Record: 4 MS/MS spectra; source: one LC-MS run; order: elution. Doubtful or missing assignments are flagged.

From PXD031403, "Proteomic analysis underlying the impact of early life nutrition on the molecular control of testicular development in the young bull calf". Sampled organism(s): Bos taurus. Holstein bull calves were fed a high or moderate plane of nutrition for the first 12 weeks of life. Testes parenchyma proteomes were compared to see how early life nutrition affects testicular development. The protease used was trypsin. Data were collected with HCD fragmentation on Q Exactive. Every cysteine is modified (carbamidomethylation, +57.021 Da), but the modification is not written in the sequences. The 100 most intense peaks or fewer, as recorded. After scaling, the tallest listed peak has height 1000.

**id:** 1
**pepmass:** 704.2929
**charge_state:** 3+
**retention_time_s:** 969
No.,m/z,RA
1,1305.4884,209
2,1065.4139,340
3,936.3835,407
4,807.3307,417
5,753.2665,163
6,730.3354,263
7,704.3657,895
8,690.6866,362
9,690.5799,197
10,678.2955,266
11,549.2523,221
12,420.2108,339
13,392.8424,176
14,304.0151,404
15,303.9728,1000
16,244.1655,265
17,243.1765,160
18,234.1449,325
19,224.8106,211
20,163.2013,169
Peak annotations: 234.1449 [y(2)], 420.2108 [y(4)], 549.2523 [y(5)], 678.2955 [y(6)], 730.3354 [b(7)], 807.3307 [y(7)], 936.3835 [y(8)], 1065.4139 [y(9)]
Possible sequences:
1. KAEQGSEEGEEEEEEGESK with an M+1 precursor, probability 90%
Elemental formula: C82H128N22O43; Source protein: ATP-binding cassette sub-family F member 1 (ABCF1, A0A3Q1NB13); Taxon: Bos taurus; Precursor neutral mass: 2109.857 Da (M+1 peak); Order not shown by the fragments: K1-E7, E8-E10, G16-E17, S18-K19

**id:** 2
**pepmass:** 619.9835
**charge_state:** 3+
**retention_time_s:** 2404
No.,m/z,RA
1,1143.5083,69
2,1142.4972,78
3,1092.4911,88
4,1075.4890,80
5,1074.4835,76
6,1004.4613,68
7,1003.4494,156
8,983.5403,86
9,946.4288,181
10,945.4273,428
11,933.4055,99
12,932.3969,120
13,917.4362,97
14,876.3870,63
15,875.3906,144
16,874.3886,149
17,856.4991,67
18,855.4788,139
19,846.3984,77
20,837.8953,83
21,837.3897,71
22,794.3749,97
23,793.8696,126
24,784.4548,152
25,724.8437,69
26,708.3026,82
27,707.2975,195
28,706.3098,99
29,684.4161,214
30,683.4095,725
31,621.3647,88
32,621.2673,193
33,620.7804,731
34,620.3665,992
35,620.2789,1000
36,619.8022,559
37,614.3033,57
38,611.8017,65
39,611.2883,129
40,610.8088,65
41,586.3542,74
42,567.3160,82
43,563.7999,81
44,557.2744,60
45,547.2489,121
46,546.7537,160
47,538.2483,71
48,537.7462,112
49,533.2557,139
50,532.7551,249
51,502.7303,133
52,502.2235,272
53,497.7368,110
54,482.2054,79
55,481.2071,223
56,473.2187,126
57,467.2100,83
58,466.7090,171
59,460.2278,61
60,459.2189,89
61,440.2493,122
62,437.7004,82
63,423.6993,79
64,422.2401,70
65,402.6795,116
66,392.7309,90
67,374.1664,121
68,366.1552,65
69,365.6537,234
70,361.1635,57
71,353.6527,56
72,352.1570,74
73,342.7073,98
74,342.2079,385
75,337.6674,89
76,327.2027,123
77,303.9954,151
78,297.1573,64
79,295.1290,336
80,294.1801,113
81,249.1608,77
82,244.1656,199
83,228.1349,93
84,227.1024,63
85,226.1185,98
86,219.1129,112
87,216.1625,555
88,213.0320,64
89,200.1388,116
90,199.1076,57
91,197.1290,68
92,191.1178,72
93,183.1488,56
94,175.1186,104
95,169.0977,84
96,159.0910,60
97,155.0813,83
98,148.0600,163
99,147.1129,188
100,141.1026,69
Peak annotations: 147.1129 [y(1)], 226.1185 [internal PAG], 244.1656 [y(2)], 297.1573 [internal PAGA], 342.2079 [y(7)^2], 342.7073 [y(7)^2 13C], 352.1570 [b(3)], 392.7309 [y(8)^2], 402.6795 [b(7)^2], 440.2493 [internal PGATL], 466.7090 [b(9)^2], 467.2100 [b(9)^2 13C], 481.2071 [b(4)], 502.2235 [b(10)^2], 537.7462 [b(11)^2], 538.2483 [b(11)^2 13C], 567.3160 [y(13)-18^2], 586.3542 [y(6)], 614.3033 [precursor-17^3], 683.4095 [y(7)], 684.4161 [y(7) 13C], 707.2975 [b(6)], 708.3026 [b(6) 13C], 784.4548 [y(8)], 983.5403 [y(11)], 1003.4494 [b(10)], 1004.4613 [b(10) 13C], 1074.4835 [b(11)], 1075.4890 [b(11) 13C]
Possible sequences:
1. VN(deam)HEPEPAGAATPGATLPK, probability 95%
Elemental formula: C81H128N22O28; Source protein: Myc box-dependent-interacting protein 1 (BIN1, E1BNG8); Taxon: Bos taurus; Precursor neutral mass: 1856.929 Da; Order not shown by the fragments: V1-H3, P5-E6, G14-L17

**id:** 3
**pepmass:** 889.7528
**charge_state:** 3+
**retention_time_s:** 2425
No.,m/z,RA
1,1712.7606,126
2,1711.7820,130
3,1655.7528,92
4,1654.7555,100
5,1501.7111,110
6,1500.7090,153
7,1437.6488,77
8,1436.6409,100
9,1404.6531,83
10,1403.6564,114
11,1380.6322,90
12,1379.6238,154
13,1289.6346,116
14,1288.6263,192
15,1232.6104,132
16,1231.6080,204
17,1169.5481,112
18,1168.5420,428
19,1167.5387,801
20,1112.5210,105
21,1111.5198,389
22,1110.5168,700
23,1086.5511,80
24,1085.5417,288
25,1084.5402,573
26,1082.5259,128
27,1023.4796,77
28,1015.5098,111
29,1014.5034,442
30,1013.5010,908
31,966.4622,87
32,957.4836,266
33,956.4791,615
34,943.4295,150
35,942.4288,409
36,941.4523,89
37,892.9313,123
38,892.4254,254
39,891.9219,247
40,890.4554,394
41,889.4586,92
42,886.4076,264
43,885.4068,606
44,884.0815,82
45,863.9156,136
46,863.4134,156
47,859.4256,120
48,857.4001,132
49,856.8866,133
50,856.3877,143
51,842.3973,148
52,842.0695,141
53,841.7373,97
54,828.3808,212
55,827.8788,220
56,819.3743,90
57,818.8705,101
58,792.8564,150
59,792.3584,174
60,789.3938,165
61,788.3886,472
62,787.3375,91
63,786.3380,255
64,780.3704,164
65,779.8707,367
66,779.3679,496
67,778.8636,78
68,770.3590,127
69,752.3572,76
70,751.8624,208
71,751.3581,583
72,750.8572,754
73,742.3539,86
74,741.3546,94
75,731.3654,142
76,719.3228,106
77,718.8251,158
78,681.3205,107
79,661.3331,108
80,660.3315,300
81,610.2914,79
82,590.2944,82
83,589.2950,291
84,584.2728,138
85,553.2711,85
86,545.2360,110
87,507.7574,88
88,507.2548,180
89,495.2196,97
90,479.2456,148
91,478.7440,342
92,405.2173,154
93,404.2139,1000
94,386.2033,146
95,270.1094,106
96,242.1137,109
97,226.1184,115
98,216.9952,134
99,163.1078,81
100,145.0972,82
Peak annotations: -
Possible sequences: no peptide assigned
Precursor neutral mass: 2666.237 Da

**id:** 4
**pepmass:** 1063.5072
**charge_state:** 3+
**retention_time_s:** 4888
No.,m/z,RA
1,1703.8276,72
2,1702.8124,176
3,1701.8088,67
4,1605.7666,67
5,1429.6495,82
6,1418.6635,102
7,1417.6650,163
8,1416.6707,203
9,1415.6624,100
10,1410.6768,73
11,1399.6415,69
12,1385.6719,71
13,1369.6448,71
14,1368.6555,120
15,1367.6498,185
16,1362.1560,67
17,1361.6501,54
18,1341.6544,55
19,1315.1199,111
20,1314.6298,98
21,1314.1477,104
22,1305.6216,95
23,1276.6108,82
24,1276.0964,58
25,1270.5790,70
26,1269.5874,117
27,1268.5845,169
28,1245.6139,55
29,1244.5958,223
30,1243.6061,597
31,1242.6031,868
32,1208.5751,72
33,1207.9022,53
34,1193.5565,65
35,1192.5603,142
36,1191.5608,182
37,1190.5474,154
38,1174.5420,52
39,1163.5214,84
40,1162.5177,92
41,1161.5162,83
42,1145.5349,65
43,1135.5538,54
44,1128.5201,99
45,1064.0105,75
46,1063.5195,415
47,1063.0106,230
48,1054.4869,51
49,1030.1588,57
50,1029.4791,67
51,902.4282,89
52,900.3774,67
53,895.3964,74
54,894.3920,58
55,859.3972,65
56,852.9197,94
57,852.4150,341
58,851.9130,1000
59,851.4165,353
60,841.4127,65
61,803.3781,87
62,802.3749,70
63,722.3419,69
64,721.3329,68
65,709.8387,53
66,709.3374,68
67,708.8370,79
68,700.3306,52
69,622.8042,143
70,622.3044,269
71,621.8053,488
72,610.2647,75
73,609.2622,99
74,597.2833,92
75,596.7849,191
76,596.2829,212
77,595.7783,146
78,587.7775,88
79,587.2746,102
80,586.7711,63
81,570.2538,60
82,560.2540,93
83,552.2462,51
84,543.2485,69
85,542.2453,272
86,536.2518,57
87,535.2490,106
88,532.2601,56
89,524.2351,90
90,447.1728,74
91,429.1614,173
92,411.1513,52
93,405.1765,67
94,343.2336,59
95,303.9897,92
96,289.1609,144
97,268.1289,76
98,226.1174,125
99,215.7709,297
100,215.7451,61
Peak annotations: 343.2336 [y(3)], 429.1614 [b(4)-18], 447.1728 [b(4)], 532.2601 [a(5)], 542.2453 [b(5)-18], 543.2485 [b(5)-18 13C], 560.2540 [b(5)], 621.8053 [y(11)^2], 622.3044 [y(11)^2 13C], 622.8042 [y(11)^2 13C2], 841.4127 [y(16)-18^2], 1128.5201 [y(10)-17], 1145.5349 [y(10)], 1242.6031 [y(11)], 1243.6061 [y(11) 13C], 1305.6216 [y(25)-17^2], 1314.1477 [y(25)^2], 1341.6544 [y(12)]
Possible sequences:
1. ETESIPPVTM(ox)DLASAEGTVPPTDQEMTPVK with an M+2 precursor, probability 35%
2. ETESIP(ox)PVTMDLASAEGTVPPTDQEMTPVK with an M+2 precursor, probability 10%
3. ETESIPP(ox)VTMDLASAEGTVPPTDQEMTPVK with an M+2 precursor, probability 10%
4. something else, probability 45%
Positional isomers that this scan does not fully resolve.
Precursor neutral mass: 3187.500 Da (M+2 peak)